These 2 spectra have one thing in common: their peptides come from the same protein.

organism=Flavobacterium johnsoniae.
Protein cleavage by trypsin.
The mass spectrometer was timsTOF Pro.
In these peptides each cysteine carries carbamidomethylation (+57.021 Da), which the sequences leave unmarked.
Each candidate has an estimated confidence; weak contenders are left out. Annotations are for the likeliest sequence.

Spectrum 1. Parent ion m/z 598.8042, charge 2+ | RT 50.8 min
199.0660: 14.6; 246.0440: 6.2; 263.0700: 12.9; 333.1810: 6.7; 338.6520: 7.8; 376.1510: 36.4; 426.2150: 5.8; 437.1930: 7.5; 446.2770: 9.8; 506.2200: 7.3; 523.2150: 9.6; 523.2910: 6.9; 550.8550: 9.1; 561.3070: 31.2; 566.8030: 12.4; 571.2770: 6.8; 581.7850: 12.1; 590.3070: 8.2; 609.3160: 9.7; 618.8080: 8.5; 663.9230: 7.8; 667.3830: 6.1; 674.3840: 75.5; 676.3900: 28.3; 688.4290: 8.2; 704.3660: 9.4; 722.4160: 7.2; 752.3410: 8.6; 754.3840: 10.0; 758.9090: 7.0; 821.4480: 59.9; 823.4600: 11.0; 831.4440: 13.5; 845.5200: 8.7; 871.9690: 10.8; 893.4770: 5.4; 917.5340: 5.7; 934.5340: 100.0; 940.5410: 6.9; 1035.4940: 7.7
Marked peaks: y4 446.2770, y5 561.3070, y6 674.3840, y7 821.4480, y8 934.5340, b2 263.0700, b3 376.1510, b4 523.2150, p-64^2 566.8030
Sequences that fit:
  DM[Oxidation]LFLDLTGR: confident

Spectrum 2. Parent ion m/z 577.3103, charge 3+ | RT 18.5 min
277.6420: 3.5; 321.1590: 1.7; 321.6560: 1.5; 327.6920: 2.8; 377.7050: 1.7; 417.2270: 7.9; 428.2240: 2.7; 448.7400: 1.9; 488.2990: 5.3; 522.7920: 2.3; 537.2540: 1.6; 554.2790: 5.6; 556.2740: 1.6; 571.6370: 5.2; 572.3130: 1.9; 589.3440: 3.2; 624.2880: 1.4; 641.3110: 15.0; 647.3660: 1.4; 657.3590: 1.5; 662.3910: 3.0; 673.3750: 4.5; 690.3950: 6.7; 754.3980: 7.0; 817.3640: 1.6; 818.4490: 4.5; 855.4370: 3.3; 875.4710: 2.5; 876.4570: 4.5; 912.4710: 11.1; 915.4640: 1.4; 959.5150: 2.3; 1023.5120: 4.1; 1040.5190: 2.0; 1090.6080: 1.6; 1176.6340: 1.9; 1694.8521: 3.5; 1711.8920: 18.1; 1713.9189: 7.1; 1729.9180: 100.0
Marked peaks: y4 417.2270, y5 554.2790, y5^2 277.6420, y6 641.3110, y6^2 321.1590, y7 754.3980, y7^2 377.7050, y8 855.4370, y8^2 428.2240, y9 912.4710, y10 1040.5190, b4 488.2990, b5 589.3440, b6 690.3950, b7 818.4490, b8 875.4710, b11 1176.6340, b12^2 657.3590, y5-17 537.2540, y6-17 624.2880, y10-17 1023.5120, b5-17 572.3130, b6-17 673.3750, p-17^3 571.6370, p 1729.9180
Sequences that fit:
  RIFATTQGTLSHANGR: confident

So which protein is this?
TonB-linked outer membrane protein, SusC/RagA family (SAMN05444388_10228, A0A1M5IBV6).

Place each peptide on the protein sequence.
RIFATTQGTLSHANGR (476-491), DMLFLDLTGR (587-596).

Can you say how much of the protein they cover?
Together they cover 26 out of 1010 residues (3%).